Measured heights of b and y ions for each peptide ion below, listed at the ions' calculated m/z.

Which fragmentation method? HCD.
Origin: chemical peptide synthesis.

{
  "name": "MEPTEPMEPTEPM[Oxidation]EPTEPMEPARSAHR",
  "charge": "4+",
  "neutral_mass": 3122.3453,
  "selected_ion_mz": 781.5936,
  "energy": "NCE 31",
  "productMz": [739.86,576.29,804.38,926.43,617.95,358.14,175.12,685.29,261.09,691.34,397.72,640.81,1090.00,493.58,877.90,794.44,816.33,945.37,727.00,1151.57,459.19,470.25,1041.47],
  "rel_int": [100,40,25,25,21,20,19,18,12,9,8,7,6,5,5,4,4,4,3,3,2,2,2],
  "ann": ["y13++","y10++","y14++","y16++","y16+++","b3","y1","b6","b2","y12++","y7++","y11++","y19++","y13+++","y15++","y7","b7","b8","y19+++","y10","b4","y4","y18++"]
}

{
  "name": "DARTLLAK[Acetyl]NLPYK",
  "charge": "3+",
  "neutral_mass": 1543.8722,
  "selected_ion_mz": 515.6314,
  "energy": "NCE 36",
  "productMz": [407.23,557.30,670.39,634.36,875.50,741.43,310.18,444.22,804.46,147.11,520.31,1025.57,343.17,911.53,402.73,569.83,438.25,456.27,988.58,1138.66,187.07],
  "rel_int": [100,81,43,28,27,24,23,21,20,19,17,12,7,6,3,3,2,2,2,2,1],
  "ann": ["y3","b5","b6","y5","y7","b7","y2","b4","y6","y1","y4","b9","b3","b8","y6++","b10++","y7++","b8++","y8","b10","b2"]
}

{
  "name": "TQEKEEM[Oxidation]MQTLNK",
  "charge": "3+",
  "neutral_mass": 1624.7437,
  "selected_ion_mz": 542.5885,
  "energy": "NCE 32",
  "productMz": [230.11,261.16,475.29,698.83,734.39,147.11,603.35,634.30,745.34,374.24,244.13,446.69,892.37,1139.51,762.86,1010.46,616.29,881.42,359.16,1023.41,373.17,302.18,441.21,512.21,576.24,683.30],
  "rel_int": [100,91,81,79,53,51,45,33,31,30,27,18,18,18,12,12,11,11,9,8,5,4,4,4,4,3],
  "ann": ["b2","y2","y4","y11++","y6","y1","y5","y10++","b6","y3","b4++","b7++","b7","y9","y12++","y8","b5","y7","b3","b8","b6++","y5++","y7++","b8++","b9++","b11++"]
}

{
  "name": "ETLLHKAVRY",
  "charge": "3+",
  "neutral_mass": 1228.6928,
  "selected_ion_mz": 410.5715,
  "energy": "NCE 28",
  "productMz": [387.22,443.77,500.31,508.29,636.38,550.83,318.70,437.25,524.82,773.44,182.08,231.10,338.18],
  "rel_int": [100,70,46,28,24,16,12,10,7,5,2,2,2],
  "ann": ["y6++","y7++","y8++","y4","y5","y9++","y5++","y3","b9++","y6","y1","b2","y2"]
}

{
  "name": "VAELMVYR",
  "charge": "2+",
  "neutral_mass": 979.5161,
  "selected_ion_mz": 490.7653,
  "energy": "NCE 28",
  "productMz": [810.42,171.11,568.29,881.45,681.38,300.16,437.25,338.18,175.12,413.24,284.65,341.19,544.28,441.23],
  "rel_int": [100,57,55,55,54,28,23,18,6,6,3,3,2,1],
  "ann": ["y6","b2","y4","y7","y5","b3","y3","y2","y1","b4","y4++","y5++","b5","y7++"]
}

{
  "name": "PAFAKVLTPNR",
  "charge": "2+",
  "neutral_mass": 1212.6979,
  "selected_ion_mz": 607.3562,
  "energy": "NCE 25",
  "productMz": [699.41,600.35,523.31,487.26,387.20,614.37,827.51,515.30,316.17,727.45,169.10,386.21,558.83,898.55,828.50,1045.62,175.12,414.26,449.78,1039.59,1116.65],
  "rel_int": [100,92,65,55,52,49,48,46,43,31,30,29,29,28,27,13,9,5,5,3,3],
  "ann": ["y6","y5","y9++","y4","b4","b6","y7","b5","b3","b7","b2","y3","y10++","y8","b8","y9","y1","y7++","y8++","b10","y10"]
}

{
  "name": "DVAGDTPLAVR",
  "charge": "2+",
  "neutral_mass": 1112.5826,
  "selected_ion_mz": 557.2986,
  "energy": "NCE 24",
  "productMz": [899.49,215.10,828.46,555.36,656.41,450.25,286.14,771.44,559.24,343.16,175.12,345.22,458.19,274.19,278.18,328.71,458.31,499.79,840.41],
  "rel_int": [100,74,64,44,25,24,23,17,10,6,5,4,4,3,2,1,1,1,1],
  "ann": ["y9","b2","y8","y5","y6","y9++","b3","y7","b6","b4","y1","y3","b5","y2","y5++","y6++","y4","y10++","b9"]
}

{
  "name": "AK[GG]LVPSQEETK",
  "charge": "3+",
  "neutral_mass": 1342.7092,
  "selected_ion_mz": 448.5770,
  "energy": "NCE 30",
  "productMz": [818.39,427.27,526.33,409.70,721.34,314.18,506.25,248.16,634.30,147.11,377.20,312.20,263.67,623.39],
  "rel_int": [100,82,52,47,43,29,27,26,19,9,7,3,2,1],
  "ann": ["y7","b3","b4","y7++","y6","b2","y4","y2","y5","y1","y3","b5++","b4++","b5"]
}

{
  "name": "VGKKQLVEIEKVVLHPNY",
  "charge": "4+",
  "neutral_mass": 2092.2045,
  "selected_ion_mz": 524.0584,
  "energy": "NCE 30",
  "productMz": [665.39,393.18,567.69,638.05,182.08,626.88,742.39,670.86,377.25,451.28,562.84,654.43,841.46,643.32,441.77,484.30,296.12,498.32,518.30,720.40,782.50,530.24,606.34,646.38,676.42,157.10,327.72,421.23,485.28,549.80,725.95,753.50,776.94,851.02,882.54,905.02,413.29,603.68,969.55,995.62,1124.67],
  "rel_int": [100,87,47,47,43,40,40,33,23,23,23,23,23,20,17,17,13,13,13,13,13,10,10,10,10,7,7,7,7,7,7,7,7,7,7,7,3,3,3,3,3],
  "ann": ["y17+++","y3","b15+++","b17+++","y1","b11++","y6","y11++","b7++","b12+++","b10++","b6","y7","y5","b8++","b13+++","y2","b9++","y13+++","y12++","b14++","y4","y10++","y16+++","b12++","b2","b6++","y7++","y8++","y9++","b13++","b7","y13++","b15++","b8","y15++","b4","y15+++","y8","b9","b10"]
}

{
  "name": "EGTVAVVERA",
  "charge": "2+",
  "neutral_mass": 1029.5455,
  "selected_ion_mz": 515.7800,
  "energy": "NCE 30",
  "productMz": [644.37,573.34,474.27,743.44,288.12,375.20,187.07,246.16,844.49,458.22,387.19,901.51,372.22,471.26],
  "rel_int": [100,64,51,19,14,13,8,6,4,3,2,2,1,1],
  "ann": ["y6","y5","y4","y7","b3","y3","b2","y2","y8","b5","b4","y9","y7++","b9++"]
}

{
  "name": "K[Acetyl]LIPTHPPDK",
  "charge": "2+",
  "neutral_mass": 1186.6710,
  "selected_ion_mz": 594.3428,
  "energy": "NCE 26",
  "productMz": [791.40,284.20,904.49,397.28,456.25,732.44,1017.57,452.75,147.11,593.30,694.35,1041.57,359.19,396.21],
  "rel_int": [100,58,36,34,31,10,7,5,4,4,3,3,2,1],
  "ann": ["y7","b2","y8","b3","y4","b6","y9","y8++","y1","y5","y6","b9","y3","y7++"]
}

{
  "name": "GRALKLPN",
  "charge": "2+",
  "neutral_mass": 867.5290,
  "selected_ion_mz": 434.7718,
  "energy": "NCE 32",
  "productMz": [230.11,526.35,639.43,320.22,368.75,133.06,398.25,343.20,214.13,285.17,263.68],
  "rel_int": [100,46,45,10,7,6,6,4,3,3,1],
  "ann": ["y2","b5","b6","b6++","b7++","y1","b4","y3","b2","b3","b5++"]
}

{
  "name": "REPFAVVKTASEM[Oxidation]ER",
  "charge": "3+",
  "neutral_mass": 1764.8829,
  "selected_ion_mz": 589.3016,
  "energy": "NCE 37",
  "productMz": [700.38,601.31,839.36,799.45,738.31,667.27,530.27,967.45,175.12,927.54,286.15,514.80,484.23,1066.52,301.16,304.16,383.20,451.20,550.32,580.24,583.30,805.40],
  "rel_int": [100,90,50,49,29,21,19,19,17,13,12,10,7,5,4,2,2,2,2,2,2,2],
  "ann": ["b6","b5","y7","b7","y6","y5","b4","y8","y1","b8","b2","b9++","y8++","y9","b5++","y2","b3","y3","b10++","y4","y10++","y14++"]
}